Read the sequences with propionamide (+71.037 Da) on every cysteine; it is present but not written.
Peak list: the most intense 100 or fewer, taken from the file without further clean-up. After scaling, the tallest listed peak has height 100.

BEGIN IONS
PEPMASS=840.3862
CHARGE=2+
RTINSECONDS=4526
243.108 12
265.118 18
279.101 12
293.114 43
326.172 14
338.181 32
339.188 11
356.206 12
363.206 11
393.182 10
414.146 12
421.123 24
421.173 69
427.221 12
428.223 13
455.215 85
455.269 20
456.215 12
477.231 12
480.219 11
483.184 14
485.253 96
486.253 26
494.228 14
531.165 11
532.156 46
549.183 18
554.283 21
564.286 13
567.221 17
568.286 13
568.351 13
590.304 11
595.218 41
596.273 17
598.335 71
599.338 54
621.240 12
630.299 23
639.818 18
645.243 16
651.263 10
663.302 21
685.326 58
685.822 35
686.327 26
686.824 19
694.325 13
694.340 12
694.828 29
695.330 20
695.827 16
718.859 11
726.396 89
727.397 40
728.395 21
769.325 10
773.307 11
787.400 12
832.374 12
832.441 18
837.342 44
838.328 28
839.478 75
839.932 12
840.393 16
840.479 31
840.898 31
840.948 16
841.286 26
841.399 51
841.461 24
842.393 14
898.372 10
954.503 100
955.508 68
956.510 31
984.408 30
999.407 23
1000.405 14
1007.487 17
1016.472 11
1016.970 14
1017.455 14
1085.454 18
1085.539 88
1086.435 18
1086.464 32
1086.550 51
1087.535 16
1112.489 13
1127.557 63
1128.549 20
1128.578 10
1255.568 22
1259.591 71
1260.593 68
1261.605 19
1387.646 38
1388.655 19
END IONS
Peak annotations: 338.181 y2 +YR; 485.253 y3 +F; 598.335 y4 +L; 726.396 y5 +Q; 954.503 y7 +DL; 1085.539 y8 +M; 1259.591 y9 +C; 630.299 y9++; 1387.646 y10 +Q; 694.325 y10++; 293.114 b2 +YE; 421.173 b3 +Q; 595.218 b4 +C; 685.326 y10-H2O++; 265.118 a2; 393.182 a3; 567.221 a4; 421.123 int CMD; 549.183 int QCMD; 339.188 y2 isotope; 486.253 y3 isotope; 599.338 y4 isotope; 685.822 y10-H2O++ isotope; 686.327 y10-H2O++ 2nd isotope; 686.824 y10-H2O++ 3rd isotope; 727.397 y5 isotope; 728.395 y5 2nd isotope; 955.508 y7 isotope; 956.510 y7 2nd isotope; 1086.550 y8 isotope; 1260.593 y9 isotope; 1261.605 y9 2nd isotope; 1388.655 y10 isotope
Proposed sequence: YEQCMDLQLFYR
Conf.: firm
Modifications: only the fixed ones; Precursor mass error: +5.7 ppm; Intensity explained: 51%; Backbone bonds with an ion: 8 of 11; Taxon: Homo sapiens; Cleavage: one end was not made by the enzyme; Residues the ladder does not order: Y1-E2, D6-L7, Y11-R12

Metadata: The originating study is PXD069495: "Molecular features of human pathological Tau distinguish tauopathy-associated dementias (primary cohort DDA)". Sample source (organism): Homo sapiens. Sample details: material: cerebral cortex; clinical group: Alzheimer disease; extract: sarkosyl-insoluble fraction. Cleavage enzyme: trypsin. Data acquired on timsTOF Pro.